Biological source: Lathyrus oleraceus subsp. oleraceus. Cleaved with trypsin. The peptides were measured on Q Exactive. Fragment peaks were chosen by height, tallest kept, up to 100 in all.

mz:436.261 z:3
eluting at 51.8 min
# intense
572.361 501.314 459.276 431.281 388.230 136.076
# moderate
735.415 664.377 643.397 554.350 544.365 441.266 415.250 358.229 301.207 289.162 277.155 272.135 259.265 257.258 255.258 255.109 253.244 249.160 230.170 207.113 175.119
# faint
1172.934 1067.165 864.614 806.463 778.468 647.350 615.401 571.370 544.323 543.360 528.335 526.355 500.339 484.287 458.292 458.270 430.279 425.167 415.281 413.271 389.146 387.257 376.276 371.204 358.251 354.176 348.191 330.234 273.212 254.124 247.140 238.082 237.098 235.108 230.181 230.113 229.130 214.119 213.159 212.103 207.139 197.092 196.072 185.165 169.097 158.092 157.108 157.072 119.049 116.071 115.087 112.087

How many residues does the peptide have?
10 residues in total.

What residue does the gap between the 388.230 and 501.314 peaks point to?
A gap of 113.084 fits leucine or isoleucine (L/I), residue mass 113.084.

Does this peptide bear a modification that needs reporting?
Yes, modified as follows: a TMT 6/10/11-plex tag on the N-terminus.

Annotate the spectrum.
y1 +R = 175.119; y2 +N = 289.162; y3 +V = 388.230; y4 +L = 501.314; y5 +Y = 664.377; y6 +A = 735.415; b1 +[+229.1629]-A = 301.207; b2 +G = 358.229; b3 +T = 459.276; b4 +I = 572.361; b5 +A = 643.397; b6 +Y = 806.463; y1-H2O = 157.108; y1-NH3 = 158.092; y2-NH3 = 272.135; y3-NH3 = 371.204; y4-NH3 = 484.287; y5-NH3 = 647.350; b3-H2O = 441.266; b4-H2O = 554.350; a1 = 273.212; a2 = 330.234; a3 = 431.281; a4 = 544.365; a5 = 615.401; a6 = 778.468; internal LV-CO = 185.165; internal AY-CO = 207.113; internal LV = 213.159; internal VN = 214.119; internal AY = 235.108; internal YL-CO = 249.160; internal YL = 277.155; internal IAY = 348.191; imm(R-NH3) = 112.087; imm(Y) = 136.076; cleaved tag = 230.170

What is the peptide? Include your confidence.
[+229.1629]-AGTIAYLVNR (0.99)